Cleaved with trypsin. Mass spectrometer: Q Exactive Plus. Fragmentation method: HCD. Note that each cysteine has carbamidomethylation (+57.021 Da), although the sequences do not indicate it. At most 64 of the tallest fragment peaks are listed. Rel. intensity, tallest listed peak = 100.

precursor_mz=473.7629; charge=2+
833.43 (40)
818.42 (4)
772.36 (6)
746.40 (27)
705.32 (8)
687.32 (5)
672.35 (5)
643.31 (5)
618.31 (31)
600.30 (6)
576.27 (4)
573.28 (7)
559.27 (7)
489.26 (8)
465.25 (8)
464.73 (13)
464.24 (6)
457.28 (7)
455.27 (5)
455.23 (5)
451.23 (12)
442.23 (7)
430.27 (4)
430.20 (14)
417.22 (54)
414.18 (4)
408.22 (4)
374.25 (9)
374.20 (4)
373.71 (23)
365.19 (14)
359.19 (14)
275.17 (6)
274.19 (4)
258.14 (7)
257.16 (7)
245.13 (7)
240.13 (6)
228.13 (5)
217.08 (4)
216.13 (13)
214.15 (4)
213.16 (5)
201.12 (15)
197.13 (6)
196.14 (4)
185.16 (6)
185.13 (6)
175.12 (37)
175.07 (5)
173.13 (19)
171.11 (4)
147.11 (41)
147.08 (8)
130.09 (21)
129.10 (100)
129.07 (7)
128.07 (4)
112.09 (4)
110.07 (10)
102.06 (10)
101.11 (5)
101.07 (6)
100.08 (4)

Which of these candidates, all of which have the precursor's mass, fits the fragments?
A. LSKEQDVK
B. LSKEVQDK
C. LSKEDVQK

Select C (LSKEDVQK).

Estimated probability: 0.99
Interpreted peaks:
y1-H2O	129.10
y7++	417.22
y1	147.11
y7	833.43
y5	618.31
y6	746.40
y6++	373.71
y1-NH3	130.09
a2	173.13
b2	201.12
y6-NH3++	365.19
internal-SK	216.13
Imm-E	102.06
y4	489.26
precursor-NH3++	465.25
y2-NH3	258.14
b5	573.28
y2-H2O	257.16
y5-H2O	600.30
y2	275.17
Imm-Q	101.07
internal-VQ	228.13
Imm-K	101.11
b6	672.35
y7-H2O++	408.22